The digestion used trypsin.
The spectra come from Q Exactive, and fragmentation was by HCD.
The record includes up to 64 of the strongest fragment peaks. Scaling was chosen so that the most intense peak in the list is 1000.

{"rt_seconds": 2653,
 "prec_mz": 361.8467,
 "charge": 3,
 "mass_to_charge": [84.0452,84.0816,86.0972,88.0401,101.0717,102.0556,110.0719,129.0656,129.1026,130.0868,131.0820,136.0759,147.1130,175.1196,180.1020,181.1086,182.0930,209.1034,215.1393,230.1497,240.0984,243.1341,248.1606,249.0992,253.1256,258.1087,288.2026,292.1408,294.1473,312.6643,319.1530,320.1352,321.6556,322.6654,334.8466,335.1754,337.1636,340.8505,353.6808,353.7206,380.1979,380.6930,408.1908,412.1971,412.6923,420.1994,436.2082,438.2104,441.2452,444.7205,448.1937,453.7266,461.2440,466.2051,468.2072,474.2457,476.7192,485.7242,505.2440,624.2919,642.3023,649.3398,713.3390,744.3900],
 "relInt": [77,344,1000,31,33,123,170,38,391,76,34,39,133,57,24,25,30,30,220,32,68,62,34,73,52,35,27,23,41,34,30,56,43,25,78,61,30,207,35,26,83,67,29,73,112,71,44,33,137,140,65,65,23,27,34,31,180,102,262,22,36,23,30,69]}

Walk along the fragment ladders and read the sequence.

Given a precursor m/z of 361.8467 and a charge of 3+, the neutral mass equals 1082.518 Da.

In the y series, reading runs from the C-terminus and begins at water plus a proton (19.018):
y1 147.1130: +128.0952 = K
y2 294.1473: +147.0343 = M(+15.99)
y3 408.1908: +114.0435 = N
y4 505.2440: +97.0532 = P
y5 642.3023: +137.0583 = H
y6 713.3390: +71.0367 = A
From the last y ion up to MH+: 370.19 = an unresolved gap

The steps fix [370.19 Da]AHPNM[+15.9949]K, where a mass stands for residues that they leave open.

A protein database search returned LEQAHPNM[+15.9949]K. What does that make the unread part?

- LEQ: calculated 370.185, observed 370.19
The whole peptide comes to 1082.518 Da, against 1082.518 measured.

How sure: 0.99
Annotation: E-H2O immonium 84.05; K-NH3 immonium 84.08; L/I immonium 86.10; Q immonium 101.07; E immonium 102.06; H immonium 110.07; y1-H2O+ 129.10; y1-NH3+ 130.09; y1+ 147.11; internal AH-CO 181.11; internal AH 209.10; a2+ 215.14; y2-CH4SO+ 230.15; internal EQ-H2O 240.10; b2+ 243.13; y4++ 253.13; internal EQ 258.11; y2+ 294.15; y5++ 321.66; internal QAH 337.16; y3+ 408.19; y7-NH3++ 412.69; internal AHPN 420.20; y4-CH4SO+ 441.25; y8-CH4SO++ 453.73; internal EQAH 466.21; y8-H2O++ 476.72; y8++ 485.72; y4+ 505.24; y5+ 642.30; y6-CH4SO+ 649.34; y6+ 713.34